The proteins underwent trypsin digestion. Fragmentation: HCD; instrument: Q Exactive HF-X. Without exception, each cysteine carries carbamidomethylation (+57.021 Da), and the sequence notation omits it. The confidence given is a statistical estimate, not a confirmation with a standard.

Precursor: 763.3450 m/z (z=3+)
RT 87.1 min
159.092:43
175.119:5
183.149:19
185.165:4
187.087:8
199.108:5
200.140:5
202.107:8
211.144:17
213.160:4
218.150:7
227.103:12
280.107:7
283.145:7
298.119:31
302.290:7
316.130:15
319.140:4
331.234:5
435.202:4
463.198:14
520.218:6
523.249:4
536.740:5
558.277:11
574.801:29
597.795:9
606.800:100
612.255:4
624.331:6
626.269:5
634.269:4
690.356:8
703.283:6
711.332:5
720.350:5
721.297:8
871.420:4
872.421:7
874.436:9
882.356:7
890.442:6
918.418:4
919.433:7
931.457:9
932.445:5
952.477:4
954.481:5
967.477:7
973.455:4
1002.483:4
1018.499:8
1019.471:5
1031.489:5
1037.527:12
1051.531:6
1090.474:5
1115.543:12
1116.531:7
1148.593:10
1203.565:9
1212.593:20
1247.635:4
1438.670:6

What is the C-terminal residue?
Lysine [K].

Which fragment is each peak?
218.150 -> y2, 331.234 -> y3, 690.356 -> y6, 874.436 -> y8, 931.457 -> y9, 1018.499 -> y10, 1115.543 -> y11, 558.277 -> y11(2+), 1212.593 -> y12, 606.800 -> y12(2+), 316.130 -> b2, 463.198 -> b3, 520.218 -> b4, 634.269 -> b5, 721.297 -> b6, 200.140 -> y2-H2O, 1148.593 -> y12-CH4SO, 574.801 -> y12-CH4SO(2+), 597.795 -> y12-H2O(2+), 711.332 -> y14-NH3(2+), 298.119 -> b2-H2O, 703.283 -> b6-H2O, 435.202 -> a3, 199.108 -> internal-EP-CO, 227.103 -> internal-EP, 319.140 -> internal-FGN, 523.249 -> internal-PPSGPS, 159.092 -> imm. W

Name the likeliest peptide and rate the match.
[Acetyl]-SWFGNSEPEPPSGPSPM[Oxidation]DLAK
P(correct): 99%

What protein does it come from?
Mitochondrial import inner membrane translocase subunit (Tim10, D8LMX7), residues 2 to 22.

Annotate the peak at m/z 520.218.
The ion at m/z 520.218 is b4, corresponding to the first 4 residues (SWFG), charge 1+.

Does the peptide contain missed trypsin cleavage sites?
No.

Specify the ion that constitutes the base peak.
The signal at m/z 606.800 is annotated y12(2+): the last 12 residues (PPSGPSPMDLAK), charge 2+.